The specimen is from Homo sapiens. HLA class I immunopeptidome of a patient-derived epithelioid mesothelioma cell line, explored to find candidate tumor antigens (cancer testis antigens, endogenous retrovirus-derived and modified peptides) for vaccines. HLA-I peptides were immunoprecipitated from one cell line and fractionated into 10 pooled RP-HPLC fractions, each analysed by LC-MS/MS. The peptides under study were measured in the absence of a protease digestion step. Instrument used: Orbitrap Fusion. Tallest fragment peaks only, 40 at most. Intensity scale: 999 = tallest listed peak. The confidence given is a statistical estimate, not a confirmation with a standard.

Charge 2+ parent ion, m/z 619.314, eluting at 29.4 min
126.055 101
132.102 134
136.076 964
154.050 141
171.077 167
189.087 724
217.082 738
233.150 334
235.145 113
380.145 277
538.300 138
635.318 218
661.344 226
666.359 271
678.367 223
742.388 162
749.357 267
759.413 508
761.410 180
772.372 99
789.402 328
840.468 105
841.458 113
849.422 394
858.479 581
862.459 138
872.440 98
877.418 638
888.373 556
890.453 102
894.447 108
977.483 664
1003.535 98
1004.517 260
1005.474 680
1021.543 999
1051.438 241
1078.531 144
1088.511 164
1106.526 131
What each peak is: 132.102 is y1 +I, 233.150 is y2 +T, 759.413 is y6, 858.479 is y7 +V, 1021.543 is y8 +Y, 217.082 is b2 +SE, 380.145 is b3 +Y, 635.318 is b5 +VR, 749.357 is b6 +N, 877.418 is b7 +Q, 1005.474 is b8 +Q, 1106.526 is b9 +T, 742.388 is y6-NH3, 840.468 is y7-H2O, 841.458 is y7-NH3, 1003.535 is y8-H2O, 1004.517 is y8-NH3, 1088.511 is b9-H2O, 189.087 is a2, 849.422 is a7, 977.483 is a8, 1078.531 is a9, 136.076 is immonium Y
Best hit: SEYVRNQQTI
Match confidence: very strong
Runners-up: none
Modifications: none
Formula: C52H84N16O19
Backbone bonds with an ion: 8 of 9
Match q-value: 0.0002
Source protein: eIF5-mimic protein 2 (BZW1, Q7L1Q6)
Protein's organism: Homo sapiens